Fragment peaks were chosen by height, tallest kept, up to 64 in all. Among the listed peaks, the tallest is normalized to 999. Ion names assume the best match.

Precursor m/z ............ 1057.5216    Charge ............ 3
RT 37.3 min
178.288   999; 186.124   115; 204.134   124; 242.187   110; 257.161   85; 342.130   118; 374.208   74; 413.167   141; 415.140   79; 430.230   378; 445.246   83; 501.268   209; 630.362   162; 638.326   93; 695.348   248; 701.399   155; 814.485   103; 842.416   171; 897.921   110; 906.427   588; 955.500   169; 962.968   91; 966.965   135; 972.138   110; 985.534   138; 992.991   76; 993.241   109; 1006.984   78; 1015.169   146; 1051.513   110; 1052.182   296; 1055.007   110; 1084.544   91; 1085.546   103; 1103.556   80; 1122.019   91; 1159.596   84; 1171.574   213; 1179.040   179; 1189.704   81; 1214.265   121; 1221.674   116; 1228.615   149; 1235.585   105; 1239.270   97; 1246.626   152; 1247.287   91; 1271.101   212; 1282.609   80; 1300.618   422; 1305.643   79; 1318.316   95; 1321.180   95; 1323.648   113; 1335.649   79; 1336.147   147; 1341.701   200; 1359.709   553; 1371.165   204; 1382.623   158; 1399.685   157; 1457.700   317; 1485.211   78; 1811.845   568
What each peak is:
y2-H2O	186.124
y2	204.134
b3	257.161
int. PED	342.130
int. PYL	374.208
int. PEDA	413.167
y4	430.230
int. PYLA	445.246
y5	501.268
b6	630.362
y6	638.326
y7	695.348
b7	701.399
b8	814.485
y8	842.416
y17-NH3++	897.921
y17++	906.427
y9	955.500
y18++	962.968
y27+++	972.138
precursor-H2O+++	1051.513
y10	1084.544
y10 M+1	1085.546
y21++	1122.019
b11	1159.596
y11	1171.574
y22++	1179.040
b12-H2O	1228.615
y23++	1235.585
b12	1246.626
y24++	1271.101
y12-H2O	1282.609
y12	1300.618
b25++	1335.649
b25++ M+1	1336.147
b13-H2O	1341.701
b13	1359.709
b26++	1371.165
y13	1399.685
y27++	1457.700
y17	1811.845
Possible identities:
1. AGKPYLALNC(cam)ASIPEDAVESELFGHAPEGK, secure, 99%
Chemical formula: C140H216N36O46S
Monoisotopic mass: 3169.5390 Da
Mass error: +1.2 ppm
Intensity explained: 68%
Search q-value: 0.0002
From protein: HTH-type transcriptional regulatory protein TyrR (tyrR, P07604)
Position in protein: 254-283
Residues whose order the peaks leave open: A1-K3, P4-L6, C10-A11, P14-A17, P27-E28, G29-K30

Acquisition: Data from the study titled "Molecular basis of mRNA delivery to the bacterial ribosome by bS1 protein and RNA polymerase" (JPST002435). The biological material was derived from Escherichia coli. Recorded for this sample: fraction: peptide SEC fraction 6. Digested with trypsin. Fragmentation: HCD; instrument: Orbitrap Fusion Lumos.